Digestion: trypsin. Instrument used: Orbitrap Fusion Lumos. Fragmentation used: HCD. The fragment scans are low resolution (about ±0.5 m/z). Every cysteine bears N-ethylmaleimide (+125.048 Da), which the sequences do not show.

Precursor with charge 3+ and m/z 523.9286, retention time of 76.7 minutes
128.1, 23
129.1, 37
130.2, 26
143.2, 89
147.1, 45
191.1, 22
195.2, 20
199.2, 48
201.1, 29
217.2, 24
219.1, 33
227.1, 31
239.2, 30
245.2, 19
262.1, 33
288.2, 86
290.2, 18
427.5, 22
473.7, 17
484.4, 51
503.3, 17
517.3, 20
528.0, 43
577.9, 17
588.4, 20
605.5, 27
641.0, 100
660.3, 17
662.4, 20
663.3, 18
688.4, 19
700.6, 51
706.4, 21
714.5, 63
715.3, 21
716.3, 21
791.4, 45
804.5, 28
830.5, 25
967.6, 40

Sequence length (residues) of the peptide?
Residues: 13.

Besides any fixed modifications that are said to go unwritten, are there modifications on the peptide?
Nope.

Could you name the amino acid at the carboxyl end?
Lysine, K.

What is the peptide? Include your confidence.
#1 AAFAELHNCIIDK | 0.99

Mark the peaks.
129.1: y1-H2O; 143.2: b2; 147.1: y1; 262.1: y2; 290.2: b3; 484.4: y7^2; 605.5: y9^2; 641.0: y10^2; 714.5: y11^2; 716.3: y5; 830.5: y6; 967.6: y7